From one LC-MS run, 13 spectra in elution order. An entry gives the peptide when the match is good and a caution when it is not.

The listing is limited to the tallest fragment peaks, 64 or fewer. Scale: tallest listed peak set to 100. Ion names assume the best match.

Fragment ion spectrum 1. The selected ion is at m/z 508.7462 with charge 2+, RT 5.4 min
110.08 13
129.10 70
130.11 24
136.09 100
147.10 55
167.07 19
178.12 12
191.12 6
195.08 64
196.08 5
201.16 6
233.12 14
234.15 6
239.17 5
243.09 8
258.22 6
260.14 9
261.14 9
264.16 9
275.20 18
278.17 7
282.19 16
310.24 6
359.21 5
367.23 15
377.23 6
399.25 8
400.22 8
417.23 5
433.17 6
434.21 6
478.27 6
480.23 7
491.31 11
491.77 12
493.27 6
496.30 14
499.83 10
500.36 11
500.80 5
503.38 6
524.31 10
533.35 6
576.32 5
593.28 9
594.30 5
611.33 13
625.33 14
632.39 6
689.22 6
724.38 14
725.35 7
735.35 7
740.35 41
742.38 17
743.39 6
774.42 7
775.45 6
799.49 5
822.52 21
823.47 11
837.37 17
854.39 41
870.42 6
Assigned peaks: 147.10 [y1 +Q], 275.20 [y2 +K], 493.27 [y4 +SM], 735.35 [y6 +LE], 822.52 [y7 +S], 480.23 [y8²⁺ +H], 195.08 [b2 +GH], 282.19 [b3 +S], 524.31 [b5 +LE], 611.33 [b6 +S], 742.38 [b7 +M], 870.42 [b8 +K], 129.10 [y1-H2O], 258.22 [y2-NH3], 178.12 [b2-NH3], 264.16 [b3-H2O], 377.23 [b4-H2O], 593.28 [b6-H2O], 724.38 [b7-H2O], 167.07 [a2], 367.23 [a4], 496.30 [a5], 499.83 [precursor-H2O²⁺], 110.08 [imm(H)], 725.35 [b7-H2O iso1], 743.39 [b7 iso1], 823.47 [y7 iso1]
Suggested sequence: GHSLESMKQ
How sure: 0.99
Monoisotopic mass: 1015.4757 Da
Taxon: Nitrosopumilus maritimus

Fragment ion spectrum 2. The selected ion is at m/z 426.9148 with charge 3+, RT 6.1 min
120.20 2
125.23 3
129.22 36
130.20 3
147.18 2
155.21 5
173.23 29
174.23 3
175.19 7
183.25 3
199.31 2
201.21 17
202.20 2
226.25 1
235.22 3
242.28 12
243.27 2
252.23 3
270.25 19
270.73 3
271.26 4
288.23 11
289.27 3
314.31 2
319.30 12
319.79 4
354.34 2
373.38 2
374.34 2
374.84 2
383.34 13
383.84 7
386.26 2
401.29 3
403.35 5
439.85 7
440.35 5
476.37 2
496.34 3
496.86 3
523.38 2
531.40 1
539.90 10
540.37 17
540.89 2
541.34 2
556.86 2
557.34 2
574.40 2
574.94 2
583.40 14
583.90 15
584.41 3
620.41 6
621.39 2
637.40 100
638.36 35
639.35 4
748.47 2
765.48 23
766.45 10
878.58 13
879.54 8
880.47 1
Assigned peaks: 175.19 [y1 +R], 403.35 [y3 +NN], 540.37 [y4 +H], 270.73 [y4²⁺], 637.40 [y5 +P], 319.30 [y5²⁺], 765.48 [y6 +K], 878.58 [y7 +I], 439.85 [y7²⁺], 539.90 [y9²⁺ +SI], 583.40 [y10²⁺ +S], 201.21 [b2 +LS], 288.23 [b3 +S], 401.29 [b4 +I], 620.41 [y5-NH3], 748.47 [y6-NH3], 183.25 [b2-H2O], 270.25 [b3-H2O], 173.23 [a2], 383.34 [y6²⁺ or b4-H2O], 621.39 [y5-NH3 iso1], 638.36 [y5 iso1], 766.45 [y6 iso1], 879.54 [y7 iso1]
Suggested sequence: LSSIIKPHNNR
How sure: 0.99
Monoisotopic mass: 1277.7204 Da
Taxon: Nitrosopumilus maritimus

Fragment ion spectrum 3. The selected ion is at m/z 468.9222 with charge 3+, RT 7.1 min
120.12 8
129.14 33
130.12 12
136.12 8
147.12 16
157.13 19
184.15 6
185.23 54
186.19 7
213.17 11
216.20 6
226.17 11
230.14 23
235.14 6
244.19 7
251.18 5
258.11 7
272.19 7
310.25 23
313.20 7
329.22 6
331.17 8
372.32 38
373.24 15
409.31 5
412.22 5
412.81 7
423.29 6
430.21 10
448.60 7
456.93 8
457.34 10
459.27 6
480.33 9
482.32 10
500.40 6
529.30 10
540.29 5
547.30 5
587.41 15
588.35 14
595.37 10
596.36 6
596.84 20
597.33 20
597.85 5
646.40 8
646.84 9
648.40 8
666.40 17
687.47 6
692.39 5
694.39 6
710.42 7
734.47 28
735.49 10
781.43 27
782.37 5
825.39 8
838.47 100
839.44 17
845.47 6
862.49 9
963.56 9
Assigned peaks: 147.12 [y1 +K], 372.32 [y3 +PQ], 500.40 [y4 +K], 587.41 [y5 +S], 734.47 [y6 +F], 862.49 [y7 +Q], 963.56 [y8 +T], 596.84 [y10²⁺ +ND], 646.40 [y11²⁺ +V], 213.17 [b2 +IV], 129.14 [y1-H2O], 845.47 [y7-NH3], 310.25 [b3-NH3], 185.23 [a2], 482.32 [y8²⁺ or y4-H2O], 120.12 [imm(F)], 735.49 [y6 iso1]
Suggested sequence: IVNDTQFSKPQK
How sure: 0.99
Monoisotopic mass: 1403.7409 Da
Taxon: Nitrosopumilus maritimus

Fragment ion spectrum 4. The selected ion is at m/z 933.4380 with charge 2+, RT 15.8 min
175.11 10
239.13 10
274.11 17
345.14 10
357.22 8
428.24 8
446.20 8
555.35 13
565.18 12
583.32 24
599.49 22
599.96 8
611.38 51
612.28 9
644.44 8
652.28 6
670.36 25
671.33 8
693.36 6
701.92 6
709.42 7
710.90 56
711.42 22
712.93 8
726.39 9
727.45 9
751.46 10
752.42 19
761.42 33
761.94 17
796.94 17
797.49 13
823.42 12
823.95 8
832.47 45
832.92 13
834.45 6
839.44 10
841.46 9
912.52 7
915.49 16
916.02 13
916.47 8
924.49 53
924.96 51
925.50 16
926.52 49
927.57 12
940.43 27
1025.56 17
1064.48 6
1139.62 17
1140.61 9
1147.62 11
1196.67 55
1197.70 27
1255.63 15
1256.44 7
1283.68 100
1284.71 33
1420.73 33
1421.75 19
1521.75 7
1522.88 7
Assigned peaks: 611.38 [y5], 726.39 [y6 +D], 839.44 [y7 +L], 926.52 [y8 +S], 1025.56 [y9 +V], 1139.62 [y10 +N], 1196.67 [y11 +G], 1283.68 [y12 +S], 1420.73 [y13 +H], 710.90 [y13²⁺], 1521.75 [y14 +T], 761.42 [y14²⁺], 796.94 [y15²⁺ +A], 832.47 [y16²⁺ +A], 274.11 [b3 +SDA], 345.14 [b4 +A], 446.20 [b5 +T], 583.32 [b6 +H], 670.36 [b7 +S], 841.46 [b9 +GN], 940.43 [b10 +V], 1140.61 [b12 +SL], 1255.63 [b13 +D], 701.92 [y13-H2O²⁺], 752.42 [y14-H2O²⁺], 428.24 [b5-H2O], 565.18 [b6-H2O], 652.28 [b7-H2O], 823.42 [b9-H2O], 555.35 [a6], 912.52 [a10], 175.11 [a2 or y1], 924.49 [precursor-H2O²⁺], 612.28 [y5 iso1], 671.33 [b7 iso1], 927.57 [y8 iso1], 1197.70 [y11 iso1], 1256.44 [b13 iso1], 1284.71 [y12 iso1], 1421.75 [y13 iso1], 1522.88 [y14 iso1]
Suggested sequence: SDAATHSGNVSLDSTTFR
How sure: 0.99
Monoisotopic mass: 1864.8551 Da
Taxon: Nitrosopumilus maritimus

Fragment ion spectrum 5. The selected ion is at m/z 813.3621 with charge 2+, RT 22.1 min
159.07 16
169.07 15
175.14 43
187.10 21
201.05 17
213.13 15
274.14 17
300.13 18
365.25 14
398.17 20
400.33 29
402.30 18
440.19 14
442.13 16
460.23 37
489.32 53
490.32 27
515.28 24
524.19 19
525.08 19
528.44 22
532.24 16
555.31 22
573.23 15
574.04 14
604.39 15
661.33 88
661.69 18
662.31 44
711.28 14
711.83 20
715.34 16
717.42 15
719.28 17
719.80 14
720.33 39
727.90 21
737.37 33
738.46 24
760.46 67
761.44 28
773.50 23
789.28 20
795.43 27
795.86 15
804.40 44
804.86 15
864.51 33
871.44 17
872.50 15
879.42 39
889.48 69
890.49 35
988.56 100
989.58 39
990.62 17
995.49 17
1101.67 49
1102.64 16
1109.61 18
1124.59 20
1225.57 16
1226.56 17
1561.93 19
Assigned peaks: 175.14 [y1 +R], 400.33 [y3 +PK], 515.28 [y4 +D], 717.42 [y6 +SD], 864.51 [y7 +F], 995.49 [y8 +M], 1124.59 [y9 +E], 1225.57 [y10 +T], 1226.56 [b11], 804.40 [precursor-H2O²⁺]
Suggested sequence: DGIDTEMFSDDPKR
How sure: 0.99
Monoisotopic mass: 1624.7039 Da
Taxon: Nitrosopumilus maritimus

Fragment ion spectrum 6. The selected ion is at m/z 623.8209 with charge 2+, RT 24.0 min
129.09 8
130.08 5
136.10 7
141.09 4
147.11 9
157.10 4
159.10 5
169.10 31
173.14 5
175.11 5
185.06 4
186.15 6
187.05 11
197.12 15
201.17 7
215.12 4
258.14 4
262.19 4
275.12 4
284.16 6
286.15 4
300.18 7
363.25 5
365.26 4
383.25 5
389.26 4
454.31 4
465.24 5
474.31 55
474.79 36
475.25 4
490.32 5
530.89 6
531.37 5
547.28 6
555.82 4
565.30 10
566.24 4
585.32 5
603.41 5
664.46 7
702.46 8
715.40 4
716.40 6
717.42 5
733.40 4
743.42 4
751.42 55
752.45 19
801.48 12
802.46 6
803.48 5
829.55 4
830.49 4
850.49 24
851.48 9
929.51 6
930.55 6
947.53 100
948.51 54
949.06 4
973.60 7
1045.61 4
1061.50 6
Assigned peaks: no ion series assigned
Suggested sequence: unassigned

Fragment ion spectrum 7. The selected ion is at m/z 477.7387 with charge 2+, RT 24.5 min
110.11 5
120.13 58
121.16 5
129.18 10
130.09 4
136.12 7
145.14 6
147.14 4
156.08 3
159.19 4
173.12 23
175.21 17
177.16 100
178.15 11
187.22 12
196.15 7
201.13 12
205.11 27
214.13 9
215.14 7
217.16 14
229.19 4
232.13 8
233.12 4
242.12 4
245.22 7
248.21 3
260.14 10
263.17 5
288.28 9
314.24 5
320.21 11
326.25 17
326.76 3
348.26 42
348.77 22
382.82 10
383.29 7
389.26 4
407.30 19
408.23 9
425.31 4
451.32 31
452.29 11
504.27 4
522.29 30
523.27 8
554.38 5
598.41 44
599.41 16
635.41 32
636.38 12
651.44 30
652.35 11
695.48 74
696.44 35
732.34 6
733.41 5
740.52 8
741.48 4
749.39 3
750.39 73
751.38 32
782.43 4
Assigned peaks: 175.21 [y1 +R], 288.28 [y2 +L], 451.32 [y3 +Y], 598.41 [y4 +F], 695.48 [y5 +P], 348.26 [y5²⁺], 782.43 [y6 +S], 173.12 [b2 +DG], 260.14 [b3 +S], 504.27 [b5 +PF], 382.82 [y6-H2O²⁺], 242.12 [b3-H2O], 145.14 [a2], 232.13 [a3], 120.13 [imm(F)], 136.12 [imm(Y)], 452.29 [y3 iso1], 599.41 [y4 iso1], 696.44 [y5 iso1]
Suggested sequence: DGSPFYLR
How sure: 0.99
Monoisotopic mass: 953.4607 Da
Taxon: Nitrosopumilus maritimus

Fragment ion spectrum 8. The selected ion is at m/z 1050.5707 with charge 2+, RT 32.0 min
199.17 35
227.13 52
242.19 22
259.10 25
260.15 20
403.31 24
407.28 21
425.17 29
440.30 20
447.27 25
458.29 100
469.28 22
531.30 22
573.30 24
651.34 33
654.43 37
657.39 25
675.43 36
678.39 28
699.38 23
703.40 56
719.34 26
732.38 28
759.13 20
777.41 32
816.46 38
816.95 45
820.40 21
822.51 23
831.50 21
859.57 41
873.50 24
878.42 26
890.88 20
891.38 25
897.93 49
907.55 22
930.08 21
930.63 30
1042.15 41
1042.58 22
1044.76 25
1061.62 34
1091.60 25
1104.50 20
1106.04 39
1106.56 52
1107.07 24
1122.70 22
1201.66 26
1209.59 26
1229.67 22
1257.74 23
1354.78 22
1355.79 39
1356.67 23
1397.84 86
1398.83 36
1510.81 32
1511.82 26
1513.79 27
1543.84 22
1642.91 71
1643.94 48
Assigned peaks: 458.29 [y4], 1044.76 [y9], 1229.67 [y11 +GQ], 651.34 [y12²⁺ +A], 1397.84 [y13 +P], 699.38 [y13²⁺], 816.46 [y15²⁺ +PH], 873.50 [y16²⁺ +N], 930.08 [y17²⁺ +L], 242.19 [b2 +LQ], 469.28 [b4 +LN], 703.40 [b6 +PH], 1543.84 [b14], 1642.91 [b15 +V], 440.30 [y4-H2O], 759.13 [y14-H2O²⁺], 675.43 [a6], 1398.83 [y13 iso1], 1643.94 [b15 iso1]
Suggested sequence: LQLNPHPAGQMELNVPTLK
How sure: 0.99
Monoisotopic mass: 2099.1197 Da
Taxon: Nitrosopumilus maritimus

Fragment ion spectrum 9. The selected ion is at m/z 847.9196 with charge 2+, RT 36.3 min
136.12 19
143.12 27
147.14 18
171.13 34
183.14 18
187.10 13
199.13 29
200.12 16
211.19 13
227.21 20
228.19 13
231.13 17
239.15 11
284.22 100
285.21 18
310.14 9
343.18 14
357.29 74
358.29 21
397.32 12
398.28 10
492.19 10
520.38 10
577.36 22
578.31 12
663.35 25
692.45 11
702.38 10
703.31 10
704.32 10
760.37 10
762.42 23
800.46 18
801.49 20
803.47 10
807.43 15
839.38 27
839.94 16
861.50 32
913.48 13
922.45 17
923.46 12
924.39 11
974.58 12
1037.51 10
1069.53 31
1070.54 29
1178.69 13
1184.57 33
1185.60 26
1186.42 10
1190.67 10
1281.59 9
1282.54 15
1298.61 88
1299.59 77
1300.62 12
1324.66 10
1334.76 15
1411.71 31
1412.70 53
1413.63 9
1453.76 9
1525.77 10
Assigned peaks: 147.14 [y1 +K], 357.29 [y3 +PI], 520.38 [y4 +Y], 577.36 [y5 +G], 692.45 [y6 +D], 807.43 [y7 +D], 922.45 [y8 +D], 1069.53 [y9 +F], 1184.57 [y10 +D], 1298.61 [y11 +N], 1411.71 [y12 +I], 171.13 [b2 +GI], 284.22 [b3 +I], 397.32 [b4 +I], 1281.59 [y11-NH3], 143.12 [a2], 136.12 [imm(Y)], 358.29 [y3 iso1], 923.46 [y8 iso1], 1185.60 [y10 iso1], 1299.59 [y11 iso1]
Suggested sequence: GIIINDFDDDGYPIK
How sure: 0.99
Monoisotopic mass: 1693.8199 Da
Taxon: Nitrosopumilus maritimus

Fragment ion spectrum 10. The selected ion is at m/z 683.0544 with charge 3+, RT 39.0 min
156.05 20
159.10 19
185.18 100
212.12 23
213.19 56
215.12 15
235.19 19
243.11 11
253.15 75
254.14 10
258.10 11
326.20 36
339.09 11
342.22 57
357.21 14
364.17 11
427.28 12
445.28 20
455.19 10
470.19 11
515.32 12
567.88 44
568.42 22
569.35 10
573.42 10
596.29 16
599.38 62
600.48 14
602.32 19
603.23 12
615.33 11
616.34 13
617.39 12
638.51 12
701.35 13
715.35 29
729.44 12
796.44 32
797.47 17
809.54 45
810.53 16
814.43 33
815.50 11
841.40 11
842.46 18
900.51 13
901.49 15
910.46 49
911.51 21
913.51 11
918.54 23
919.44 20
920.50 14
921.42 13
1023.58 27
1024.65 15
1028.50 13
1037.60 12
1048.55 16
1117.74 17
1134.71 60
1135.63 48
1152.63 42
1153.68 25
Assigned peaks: 599.38 [y5], 809.54 [y7 +PI], 1037.60 [y9 +NN], 1134.71 [y10 +P], 567.88 [y10²⁺], 185.18 [b2 +LA], 602.32 [b7], 715.35 [b8 +I], 814.43 [b9 +V], 913.51 [b10 +V], 796.44 [b9-H2O], 600.48 [y5 iso1], 797.47 [b9-H2O iso1], 810.53 [y7 iso1], 815.50 [b9 iso1], 1135.63 [y10 iso1]
Suggested sequence: LADSGSAIVVPNNPIPLIEK
How sure: 0.90
Monoisotopic mass: 2046.1361 Da
Taxon: Nitrosopumilus maritimus

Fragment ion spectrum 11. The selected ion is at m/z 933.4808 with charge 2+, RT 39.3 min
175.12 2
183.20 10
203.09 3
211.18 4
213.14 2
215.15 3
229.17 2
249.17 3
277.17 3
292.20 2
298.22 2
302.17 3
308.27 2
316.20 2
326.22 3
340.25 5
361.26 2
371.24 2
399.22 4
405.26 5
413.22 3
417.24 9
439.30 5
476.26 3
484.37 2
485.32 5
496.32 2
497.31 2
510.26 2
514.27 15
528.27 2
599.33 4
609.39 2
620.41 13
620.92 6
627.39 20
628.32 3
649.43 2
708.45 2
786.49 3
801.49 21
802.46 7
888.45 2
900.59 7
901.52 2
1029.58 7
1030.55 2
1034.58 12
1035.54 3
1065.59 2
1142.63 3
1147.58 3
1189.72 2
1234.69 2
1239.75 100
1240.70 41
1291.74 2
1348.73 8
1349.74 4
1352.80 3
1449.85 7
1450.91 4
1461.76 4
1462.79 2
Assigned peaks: 361.26 [y3 +VSR], 476.26 [y4 +D], 801.49 [y7 +PID], 900.59 [y8 +V], 1029.58 [y9 +E], 1142.63 [y10 +I], 1239.75 [y11 +P], 620.41 [y11²⁺], 1352.80 [y12 +I], 1449.85 [y13 +P], 203.09 [b2 +SD], 302.17 [b3 +V], 417.24 [b4 +D], 514.27 [b5 +P], 627.39 [b6 +I], 1065.59 [b10], 399.22 [b4-H2O], 496.32 [b5-H2O], 609.39 [b6-H2O], 599.33 [a6], 628.32 [b6 iso1], 802.46 [y7 iso1], 901.52 [y8 iso1], 1030.55 [y9 iso1], 1240.70 [y11 iso1], 1450.91 [y13 iso1]
Suggested sequence: SDVDPIPIEVPIDDVSR
How sure: 0.99
Monoisotopic mass: 1864.9418 Da
Taxon: Nitrosopumilus maritimus

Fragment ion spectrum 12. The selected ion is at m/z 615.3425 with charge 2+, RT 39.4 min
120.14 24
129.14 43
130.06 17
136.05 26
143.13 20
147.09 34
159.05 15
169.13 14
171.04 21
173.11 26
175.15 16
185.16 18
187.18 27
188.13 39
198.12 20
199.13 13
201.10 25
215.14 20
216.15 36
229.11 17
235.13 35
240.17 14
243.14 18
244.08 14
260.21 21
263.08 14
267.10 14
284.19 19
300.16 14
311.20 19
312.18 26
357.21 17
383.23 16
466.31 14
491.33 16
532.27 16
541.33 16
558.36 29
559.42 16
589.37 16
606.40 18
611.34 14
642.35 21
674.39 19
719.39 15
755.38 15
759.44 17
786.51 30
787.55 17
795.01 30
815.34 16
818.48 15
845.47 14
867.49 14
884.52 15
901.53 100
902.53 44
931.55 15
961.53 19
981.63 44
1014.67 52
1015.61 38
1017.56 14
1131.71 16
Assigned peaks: 147.09 [y1 +K], 260.21 [y2 +I], 558.36 [y5 +ANI], 786.51 [y7 +DI], 901.53 [y8 +D], 1014.67 [y9 +I], 216.15 [b2 +NT], 129.14 [y1-H2O], 884.52 [y8-NH3], 198.12 [b2-H2O], 311.20 [b3-H2O], 312.18 [b3-NH3], 188.13 [a2], 541.33 [y5-NH3 or b5-H2O], 606.40 [precursor-H2O²⁺], 787.55 [y7 iso1], 902.53 [y8 iso1], 1015.61 [y9 iso1]
Suggested sequence: NTIDDIANIIK
How sure: 0.99
Monoisotopic mass: 1228.6663 Da
Taxon: Nitrosopumilus maritimus

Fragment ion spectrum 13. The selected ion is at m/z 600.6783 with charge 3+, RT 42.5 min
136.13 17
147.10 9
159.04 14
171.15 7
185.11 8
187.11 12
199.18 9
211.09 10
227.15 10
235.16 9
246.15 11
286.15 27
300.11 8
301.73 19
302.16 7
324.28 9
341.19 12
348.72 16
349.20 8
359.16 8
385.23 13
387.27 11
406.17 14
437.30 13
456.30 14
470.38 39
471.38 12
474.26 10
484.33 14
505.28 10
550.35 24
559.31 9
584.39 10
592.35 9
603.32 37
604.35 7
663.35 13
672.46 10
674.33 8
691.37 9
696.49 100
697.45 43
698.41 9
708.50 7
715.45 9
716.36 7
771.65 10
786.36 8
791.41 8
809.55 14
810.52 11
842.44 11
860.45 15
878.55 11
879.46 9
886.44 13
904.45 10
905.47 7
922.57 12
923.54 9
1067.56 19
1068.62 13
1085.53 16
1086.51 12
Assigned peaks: 147.10 [y1 +K], 470.38 [y4 +PIL], 300.11 [y5²⁺ +E], 696.49 [y6 +P], 348.72 [y6²⁺], 809.55 [y7 +I], 922.57 [y8 +L], 505.28 [y9²⁺ +S], 708.50 [y13²⁺], 187.11 [b2 +AD], 286.15 [b3 +V], 385.23 [b4 +V], 484.33 [b5 +V], 791.41 [b8 +YSG], 878.55 [b9 +S], 387.27 [b8-H2O²⁺], 860.45 [b9-H2O], 592.35 [b12-H2O²⁺], 159.04 [a2], 456.30 [a5], 136.13 [imm(Y)], 471.38 [y4 iso1], 697.45 [y6 iso1], 923.54 [y8 iso1]
Suggested sequence: ADVVVYSGSLIPEPILK
How sure: 0.99
Monoisotopic mass: 1799.0081 Da
Taxon: Nitrosopumilus maritimus

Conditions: The sample was sourced from Nitrosopumilus maritimus SCM1. Sample conditions: strain: SCM1; material: whole cells; medium: trace metal clean medium with 1 mM ammonia. Enzyme: trypsin. Acquisition instrument: Orbitrap Fusion. MS2 resolution: low (0.5 m/z tolerance).